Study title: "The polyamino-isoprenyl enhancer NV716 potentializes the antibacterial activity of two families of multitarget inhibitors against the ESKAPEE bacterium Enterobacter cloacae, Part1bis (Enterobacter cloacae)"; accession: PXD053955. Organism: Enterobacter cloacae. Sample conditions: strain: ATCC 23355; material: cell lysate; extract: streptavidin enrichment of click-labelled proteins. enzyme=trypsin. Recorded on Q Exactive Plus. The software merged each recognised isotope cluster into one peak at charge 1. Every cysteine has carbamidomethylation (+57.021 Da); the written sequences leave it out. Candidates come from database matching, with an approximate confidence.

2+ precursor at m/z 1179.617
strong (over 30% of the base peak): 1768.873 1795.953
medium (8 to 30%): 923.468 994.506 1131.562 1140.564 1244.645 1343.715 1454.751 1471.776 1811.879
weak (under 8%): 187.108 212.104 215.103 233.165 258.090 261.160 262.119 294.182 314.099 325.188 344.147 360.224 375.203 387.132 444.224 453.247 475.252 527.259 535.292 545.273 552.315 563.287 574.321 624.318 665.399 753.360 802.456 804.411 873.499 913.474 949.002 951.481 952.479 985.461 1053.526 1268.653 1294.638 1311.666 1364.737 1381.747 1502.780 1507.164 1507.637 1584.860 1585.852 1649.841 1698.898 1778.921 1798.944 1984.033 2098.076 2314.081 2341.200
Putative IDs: {"LFNSTPNIQVIHAGLECGLFK": "99%"}
Mods: only the fixed ones; Chemical formula: C107H168N28O30S; Monoisotopic mass: 2357.2202 Da; Neutral mass: 2357.219 Da; Residues whose order the peaks leave open: L1-F2, G14-L15, C17-L19, F20-K21
Assignments: int(PN) (212.10), a2 (233.17), b2 (261.16), int(FN) (262.12), y2 (294.18), int(PNI) (325.19), b3 (375.20), b4-H2O (444.22), int(PNIQ) (453.25), a5 (535.29), b5-H2O (545.27), int(PNIQV) (552.32), b5 (563.29), y5 (624.32), int(PNIQVI) (665.40), y6 (753.36), y8 (923.47), y17++ (949.00), y9 (994.51), y10 (1131.56), y11 (1244.65), y12 (1343.72), b12 (1364.74), y13-NH3 (1454.75), y13 (1471.78), y14 (1584.86), y14 isotope (1585.85), y15 (1698.90), y16-NH3 (1778.92), y16 (1795.95), y18 (1984.03), y19 (2098.08)